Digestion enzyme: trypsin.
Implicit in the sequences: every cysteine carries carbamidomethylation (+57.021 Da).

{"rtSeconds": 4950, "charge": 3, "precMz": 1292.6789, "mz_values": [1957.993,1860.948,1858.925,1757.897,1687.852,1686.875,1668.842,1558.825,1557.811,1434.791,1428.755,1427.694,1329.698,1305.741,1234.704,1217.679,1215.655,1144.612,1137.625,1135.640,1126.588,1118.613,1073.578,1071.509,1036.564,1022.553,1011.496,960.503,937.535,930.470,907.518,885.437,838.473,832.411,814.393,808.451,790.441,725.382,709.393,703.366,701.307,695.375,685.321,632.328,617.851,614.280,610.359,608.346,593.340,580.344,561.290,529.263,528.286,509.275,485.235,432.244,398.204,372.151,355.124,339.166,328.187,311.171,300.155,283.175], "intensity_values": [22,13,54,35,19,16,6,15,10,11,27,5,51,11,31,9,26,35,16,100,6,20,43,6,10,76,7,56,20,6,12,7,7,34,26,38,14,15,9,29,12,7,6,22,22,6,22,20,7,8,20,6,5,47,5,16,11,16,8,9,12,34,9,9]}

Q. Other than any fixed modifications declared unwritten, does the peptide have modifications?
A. No.

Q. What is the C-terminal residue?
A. Lysine, written K.

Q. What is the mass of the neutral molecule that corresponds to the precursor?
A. Applying (m/z − 1.00728) × 3 yields 3875.015 Da.

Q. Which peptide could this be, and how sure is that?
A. VPTPNVSLVDLVAELNQEVTAEEVNAALKEAAEGDLK [near certain, 99%]

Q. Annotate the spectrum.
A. 300.155 = VAE internal, 311.171 = PNV internal, 328.187 = LVD internal, 372.151 = NQE internal, 398.204 = PNVS internal, 432.244 = y4, 485.235 = ELNQ internal, 509.275 = b5, 528.286 = y10-H2O++, 561.290 = y5, 580.344 = a6, 608.346 = b6, 610.359 = PNVSLV internal, 632.328 = y6, 695.375 = b7, 703.366 = y7, 790.441 = b8-H2O, 808.451 = b8, 814.393 = y8-H2O, 832.411 = y8, 907.518 = b9, 960.503 = y9, 1022.553 = b10, 1073.578 = y10, 1118.613 = b11-NH3, 1126.588 = y11-H2O, 1135.640 = b11, 1144.612 = y11, 1215.655 = y12, 1217.679 = b12-NH3, 1234.704 = b12, 1305.741 = b13, 1329.698 = y13, 1428.755 = y14, 1434.791 = b14, 1557.811 = y15, 1558.825 = y15 isotope, 1668.842 = y16-H2O, 1686.875 = y16, 1757.897 = y17, 1858.925 = y18, 1957.993 = y19

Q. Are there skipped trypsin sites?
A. 1; cleavage was missed after K29.

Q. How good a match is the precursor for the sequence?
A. Calculated m/z 1292.6757 implies an error of +2.5 ppm.